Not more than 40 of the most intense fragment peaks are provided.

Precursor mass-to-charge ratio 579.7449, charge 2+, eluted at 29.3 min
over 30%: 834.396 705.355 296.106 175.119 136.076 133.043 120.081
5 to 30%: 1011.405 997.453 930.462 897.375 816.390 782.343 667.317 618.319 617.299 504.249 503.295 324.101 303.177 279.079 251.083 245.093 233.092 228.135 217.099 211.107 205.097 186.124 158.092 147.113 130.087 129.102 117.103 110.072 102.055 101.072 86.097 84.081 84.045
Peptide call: FNDDYSQNR [99%]
Elemental formula: C48H67N15O19; Monoisotopic mass: 1157.4738 Da; Mass error: +1.3 ppm; Explained intensity: 33%; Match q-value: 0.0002; Precursor neutral mass: 1157.475 Da
Ions assigned: 84.045 -> immonium Q-NH3 | 101.072 -> immonium Q | 120.081 -> immonium F | 136.076 -> immonium Y | 158.092 -> y1-NH3 | 175.119 -> y1 | 245.093 -> b2-NH3 | 504.249 -> y4 | 667.317 -> y5 | 782.343 -> y6 | 897.375 -> y7 | 1011.405 -> y8

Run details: Species listed for the study: Caenorhabditis elegans and Homo sapiens. Proteins were digested with trypsin. Setup: Q Exactive HF, HCD.